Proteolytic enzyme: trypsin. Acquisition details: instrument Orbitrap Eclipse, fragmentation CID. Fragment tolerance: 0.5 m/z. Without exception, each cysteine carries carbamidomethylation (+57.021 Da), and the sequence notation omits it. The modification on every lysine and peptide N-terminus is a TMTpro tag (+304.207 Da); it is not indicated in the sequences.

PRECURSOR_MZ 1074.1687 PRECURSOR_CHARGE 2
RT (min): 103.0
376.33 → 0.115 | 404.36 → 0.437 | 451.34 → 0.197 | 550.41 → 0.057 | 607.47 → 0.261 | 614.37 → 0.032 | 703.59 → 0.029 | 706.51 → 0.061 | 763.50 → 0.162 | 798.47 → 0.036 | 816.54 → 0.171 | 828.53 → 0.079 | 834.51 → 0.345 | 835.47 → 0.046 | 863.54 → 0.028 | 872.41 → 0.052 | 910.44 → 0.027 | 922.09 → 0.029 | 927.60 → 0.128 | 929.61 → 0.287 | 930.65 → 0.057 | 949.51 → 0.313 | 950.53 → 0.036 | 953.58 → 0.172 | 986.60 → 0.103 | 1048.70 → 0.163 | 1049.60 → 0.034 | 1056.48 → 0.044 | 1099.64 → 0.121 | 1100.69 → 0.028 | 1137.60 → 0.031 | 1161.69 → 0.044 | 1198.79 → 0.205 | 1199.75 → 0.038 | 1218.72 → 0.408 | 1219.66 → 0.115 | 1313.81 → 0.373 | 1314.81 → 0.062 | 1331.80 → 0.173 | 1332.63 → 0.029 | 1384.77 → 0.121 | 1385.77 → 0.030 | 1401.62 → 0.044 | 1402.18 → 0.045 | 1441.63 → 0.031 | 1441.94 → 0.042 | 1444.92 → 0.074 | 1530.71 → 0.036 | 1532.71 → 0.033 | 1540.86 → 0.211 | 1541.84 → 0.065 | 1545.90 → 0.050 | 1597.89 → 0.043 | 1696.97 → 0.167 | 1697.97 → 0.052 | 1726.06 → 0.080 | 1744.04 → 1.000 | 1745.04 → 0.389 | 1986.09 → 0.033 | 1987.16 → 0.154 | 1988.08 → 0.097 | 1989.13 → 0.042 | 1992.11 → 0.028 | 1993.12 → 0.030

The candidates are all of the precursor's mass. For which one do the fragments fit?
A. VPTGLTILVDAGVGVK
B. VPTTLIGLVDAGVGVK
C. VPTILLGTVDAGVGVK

Answer: B
Matched ions (b and y): 22 for A, 28 for B and 21 for C.

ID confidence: very strong
Interpreted peaks: 376.33 a1, 404.36 b1, 451.34 y1, 550.41 y2, 607.47 y3, 703.59 b4, 706.51 y4, 763.50 y5, 798.47 b5-H2O, 816.54 b5, 834.51 y6, 835.47 y6 M+1, 863.54 y15-H2O^2, 929.61 b6, 930.65 b6 M+1, 949.51 y7, 950.53 y7 M+1, 986.60 b7, 1048.70 y8, 1049.60 y8 M+1, 1099.64 b8, 1100.69 b8 M+1, 1161.69 y9, 1198.79 b9, 1199.75 b9 M+1, 1218.72 y10, 1219.66 y10 M+1, 1313.81 b10, 1331.80 y11, 1332.63 y11 M+1, 1384.77 b11, 1385.77 b11 M+1, 1441.94 b12, 1444.92 y12, 1540.86 b13, 1541.84 b13 M+1, 1545.90 y13, 1597.89 b14, 1696.97 b15, 1697.97 b15 M+1, 1726.06 y15-H2O, 1744.04 y15, 1745.04 y15 M+1